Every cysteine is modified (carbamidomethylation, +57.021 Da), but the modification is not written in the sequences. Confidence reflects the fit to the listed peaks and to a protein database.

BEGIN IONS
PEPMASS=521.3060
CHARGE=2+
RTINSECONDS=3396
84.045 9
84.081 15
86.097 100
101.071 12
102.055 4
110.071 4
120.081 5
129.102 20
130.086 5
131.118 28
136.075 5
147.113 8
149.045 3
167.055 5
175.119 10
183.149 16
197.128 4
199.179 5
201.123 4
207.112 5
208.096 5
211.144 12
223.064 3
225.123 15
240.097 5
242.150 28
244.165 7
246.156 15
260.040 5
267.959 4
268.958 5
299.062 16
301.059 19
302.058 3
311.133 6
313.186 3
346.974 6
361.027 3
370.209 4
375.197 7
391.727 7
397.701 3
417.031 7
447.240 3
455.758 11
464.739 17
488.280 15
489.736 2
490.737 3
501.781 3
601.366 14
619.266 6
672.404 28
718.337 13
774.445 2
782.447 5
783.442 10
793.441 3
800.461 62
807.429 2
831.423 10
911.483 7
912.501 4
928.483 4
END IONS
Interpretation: LQQALLEAR, secure
Mods: none | Calculated monoisotopic mass: 1040.5978 Da | Intensity explained: 53% | Organism: Bacillus atrophaeus
Interpreted peaks: imm(E-H2O) (84.05); imm(L/I) (86.10); imm(Q) (101.07); imm(E) (102.06); y1+ (175.12); b2-NH3+ (225.12); b2+ (242.15); y2+ (246.16); internal QAL (313.19); b3+ (370.21); y3+ (375.20); y7-H2O++ (391.73); y8-H2O++ (455.76); y4+ (488.28); y5+ (601.37); y6+ (672.40); y7-H2O+ (782.45); y7-NH3+ (783.44); y7+ (800.46)

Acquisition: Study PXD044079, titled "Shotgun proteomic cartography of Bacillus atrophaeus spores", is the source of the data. Sampled organism(s): Bacillus atrophaeus ATCC 9372. Experimental condition: strain: ATCC 9372; material: spores; extract: SDS-PAGE single band, trypsin digest. The proteins were cleaved with trypsin. Instrument = Q Exactive HF.